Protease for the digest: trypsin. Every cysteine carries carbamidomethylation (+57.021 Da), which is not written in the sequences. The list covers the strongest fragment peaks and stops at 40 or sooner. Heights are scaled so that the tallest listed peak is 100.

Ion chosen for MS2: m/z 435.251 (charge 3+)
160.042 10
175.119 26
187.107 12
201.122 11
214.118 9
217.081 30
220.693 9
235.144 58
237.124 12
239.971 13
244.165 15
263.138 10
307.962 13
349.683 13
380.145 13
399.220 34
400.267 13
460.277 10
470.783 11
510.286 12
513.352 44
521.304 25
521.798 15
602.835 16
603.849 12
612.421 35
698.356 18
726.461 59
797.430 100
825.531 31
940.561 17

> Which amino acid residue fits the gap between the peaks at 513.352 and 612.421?
The two peaks differ by 99.069; this matches valine (V), residue mass 99.068.

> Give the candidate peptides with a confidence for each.
VYTDVNVIRPK
Probability: 0.99
Competing matches: none

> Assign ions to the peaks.
m/z 244.165: y2
m/z 400.267: y3
m/z 513.352: y4
m/z 612.421: y5
m/z 726.461: y6
m/z 825.531: y7
m/z 940.561: y8
m/z 470.783: y8²⁺
m/z 521.304: y9²⁺
m/z 602.835: y10²⁺
m/z 263.138: b2
m/z 235.144: a2
m/z 214.118: int. VN
m/z 217.081: int. TD
m/z 380.145: int. YTD

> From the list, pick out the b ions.
b2.

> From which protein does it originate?
Casein kinase II subunit alpha-2 (CKA2, Q08466), residues 76 to 86 (not unique: other genes encoding it, 3).

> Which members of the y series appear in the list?
y2, y3, y4, y5, y6, y7, y8, y9 and y10.